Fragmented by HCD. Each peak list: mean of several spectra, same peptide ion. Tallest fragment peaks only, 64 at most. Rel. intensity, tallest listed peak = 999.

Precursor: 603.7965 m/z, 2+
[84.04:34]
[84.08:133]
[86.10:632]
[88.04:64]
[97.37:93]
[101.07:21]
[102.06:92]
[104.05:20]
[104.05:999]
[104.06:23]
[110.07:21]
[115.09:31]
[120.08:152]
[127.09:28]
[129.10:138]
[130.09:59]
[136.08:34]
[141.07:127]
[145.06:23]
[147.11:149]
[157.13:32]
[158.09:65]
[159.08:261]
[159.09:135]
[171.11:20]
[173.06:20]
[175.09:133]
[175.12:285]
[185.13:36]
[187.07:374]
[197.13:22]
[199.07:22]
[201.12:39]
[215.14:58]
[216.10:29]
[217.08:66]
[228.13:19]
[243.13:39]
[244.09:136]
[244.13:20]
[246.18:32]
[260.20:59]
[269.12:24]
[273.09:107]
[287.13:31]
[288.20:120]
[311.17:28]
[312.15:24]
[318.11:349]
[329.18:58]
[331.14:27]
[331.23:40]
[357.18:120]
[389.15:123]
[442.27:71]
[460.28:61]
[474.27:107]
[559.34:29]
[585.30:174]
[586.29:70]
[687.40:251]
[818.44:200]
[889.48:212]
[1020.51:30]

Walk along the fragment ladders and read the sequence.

Since the precursor at m/z 603.7965 has charge 2+, its neutral mass is 1205.578 Da.

y ions in order from the C-terminus, measured from water plus a proton (19.018):
y1 147.11: +128.09 = K
y2 260.20: +113.09 = L/I
y3 331.23: +71.03 = A
y4 460.28: +129.05 = E
y5 559.34: +99.06 = V
y? 687.40: +128.06 = a gap consistent with Q, or A + G
y? 818.44: +131.04 = M
y? 889.48: +71.04 = A
y? 1020.51: +131.03 = M
From the end of the y ladder to the whole peptide (MH+): 186.08 = a gap consistent with W, or A + D, or E + G

The b ions, taken from the N-terminus, build up from a proton (1.007):
b? 187.07: +186.06 = a gap consistent with W, or A + D, or E + G
b? 318.11: +131.04 = M
b? 389.15: +71.04 = A

The steps fix [186.06]MAM[128.06]VEALK, where a mass stands for residues that they leave open. Read L as L or I.

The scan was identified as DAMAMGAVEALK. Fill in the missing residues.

186.06 Da is DA, whose residues add up to 186.064.
128.06 Da is GA, whose residues add up to 128.059.
Calculated mass 1205.578 Da; observed 1205.578 Da.

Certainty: 99%
Annotation:
| m/z | ion |
|---|---|
| 147.11 | y1 |
| 260.20 | y2 |
| 331.23 | y3 |
| 460.28 | y4 |
| 559.34 | y5 |
| 687.40 | y7 |
| 818.44 | y8 |
| 889.48 | y9 |
| 1020.51 | y10 |
| 187.07 | b2 |
| 318.11 | b3 |
| 389.15 | b4 |
| 129.10 | y1-H2O |
| 130.09 | y1-NH3 |
| 442.27 | y4-H2O |
| 88.04 | a1 |
| 159.08 | a2 |
| 157.13 | int(AL-CO) |
| 171.11 | int(AV) |
| 185.13 | int(AL) |
| 228.13 | int(GAV) |
| 331.14 | int(AMGA) |
| 357.18 | int(GAVE) |
| 84.04 | E-H2O immonium |
| 84.08 | K-NH3 immonium |
| 86.10 | L/I immonium |
| 102.06 | E immonium |
| 104.05 | M immonium |